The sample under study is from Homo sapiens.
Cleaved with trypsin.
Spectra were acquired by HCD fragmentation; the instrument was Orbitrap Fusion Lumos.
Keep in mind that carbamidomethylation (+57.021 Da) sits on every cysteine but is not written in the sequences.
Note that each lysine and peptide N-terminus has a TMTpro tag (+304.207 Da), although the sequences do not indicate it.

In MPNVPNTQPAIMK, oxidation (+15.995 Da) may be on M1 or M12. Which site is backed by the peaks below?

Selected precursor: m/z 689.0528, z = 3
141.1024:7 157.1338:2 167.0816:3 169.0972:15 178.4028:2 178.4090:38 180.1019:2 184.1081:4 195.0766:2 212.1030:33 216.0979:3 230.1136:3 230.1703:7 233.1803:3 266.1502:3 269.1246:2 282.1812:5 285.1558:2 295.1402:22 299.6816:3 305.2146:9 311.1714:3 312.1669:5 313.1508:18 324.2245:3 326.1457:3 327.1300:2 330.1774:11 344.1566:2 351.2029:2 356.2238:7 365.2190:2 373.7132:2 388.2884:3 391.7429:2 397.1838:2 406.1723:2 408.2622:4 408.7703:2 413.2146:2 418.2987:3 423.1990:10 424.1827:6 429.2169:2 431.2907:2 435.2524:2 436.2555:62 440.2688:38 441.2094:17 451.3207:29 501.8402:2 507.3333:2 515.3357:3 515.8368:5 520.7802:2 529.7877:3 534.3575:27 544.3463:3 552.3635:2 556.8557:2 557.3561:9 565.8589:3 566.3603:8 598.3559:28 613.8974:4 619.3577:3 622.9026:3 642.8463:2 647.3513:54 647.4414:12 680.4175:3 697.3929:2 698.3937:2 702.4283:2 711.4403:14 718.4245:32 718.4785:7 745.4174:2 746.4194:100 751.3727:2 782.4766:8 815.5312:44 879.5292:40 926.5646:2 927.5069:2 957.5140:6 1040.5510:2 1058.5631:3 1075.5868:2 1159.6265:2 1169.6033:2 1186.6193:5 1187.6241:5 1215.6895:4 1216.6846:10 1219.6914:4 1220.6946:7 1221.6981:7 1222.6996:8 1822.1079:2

The signal assigned to b1 at 436.2555, b3 at 647.3513 and b4 at 746.4194 is compatible with M12 and not with M1. The location is M12: MPNVPNTQPAIM[Oxidation]K.

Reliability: confident
Fragment annotation:
141.1024 int(PA-CO)
169.0972 int(PA)
184.1081 int(PN-CO)
212.1030 int(PN)
216.0979 int(NT)
230.1136 int(TQ)
282.1812 int(PAI)
295.1402 int(PNT-H2O)
299.6816 y2++
305.2146 cleaved tag
311.1714 int(PNV)
313.1508 int(PNT)
324.2245 y3-CH4SO++
326.1457 int(NTQ-H2O)
344.1566 int(NTQ)
356.2238 y3++
391.7429 y4++
408.2622 a1
429.2169 int(PAIM[Oxidation])
436.2555 b1
440.2688 y5++
441.2094 int(PNTQ)
451.3207 y1
534.3575 y2-CH4SO
598.3559 y2
619.3577 a3
647.3513 b3
647.4414 y3-CH4SO
711.4403 y3
718.4245 a4
718.4785 y4-CH4SO
746.4194 b4
782.4766 y4
815.5312 y5-CH4SO
879.5292 y5
957.5140 b6
1040.5510 b7-H2O
1058.5631 b7
1169.6033 b8-NH3
1186.6193 b8
1187.6241 b8 isotope